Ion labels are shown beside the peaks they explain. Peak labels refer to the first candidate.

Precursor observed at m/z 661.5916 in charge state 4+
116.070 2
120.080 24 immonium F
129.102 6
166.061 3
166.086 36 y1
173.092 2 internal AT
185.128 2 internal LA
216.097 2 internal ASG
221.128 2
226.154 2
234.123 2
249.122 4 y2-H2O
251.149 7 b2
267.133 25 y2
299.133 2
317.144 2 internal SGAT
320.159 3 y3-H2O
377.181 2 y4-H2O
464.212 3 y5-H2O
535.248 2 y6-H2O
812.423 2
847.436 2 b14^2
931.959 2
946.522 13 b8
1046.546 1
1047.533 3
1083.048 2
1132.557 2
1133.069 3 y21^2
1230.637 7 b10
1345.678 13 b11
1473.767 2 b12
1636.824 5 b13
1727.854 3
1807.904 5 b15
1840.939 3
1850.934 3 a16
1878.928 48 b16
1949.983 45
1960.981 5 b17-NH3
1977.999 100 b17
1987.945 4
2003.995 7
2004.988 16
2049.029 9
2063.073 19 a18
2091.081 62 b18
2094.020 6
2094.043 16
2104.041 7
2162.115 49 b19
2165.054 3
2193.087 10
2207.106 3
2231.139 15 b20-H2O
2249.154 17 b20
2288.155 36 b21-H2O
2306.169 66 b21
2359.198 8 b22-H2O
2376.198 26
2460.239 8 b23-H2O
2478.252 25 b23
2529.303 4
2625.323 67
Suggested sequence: IHQKRAPDFHDKYGNAVLASGATF - confident
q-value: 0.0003
Precursor neutral mass: 2642.337 Da
Stretches of unproven order: I1-H2, K4-D8, F9-H10

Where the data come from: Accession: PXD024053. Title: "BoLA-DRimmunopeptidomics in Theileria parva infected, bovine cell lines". Sample origin: Bos taurus. These peptides were analyzed without prior protease digestion.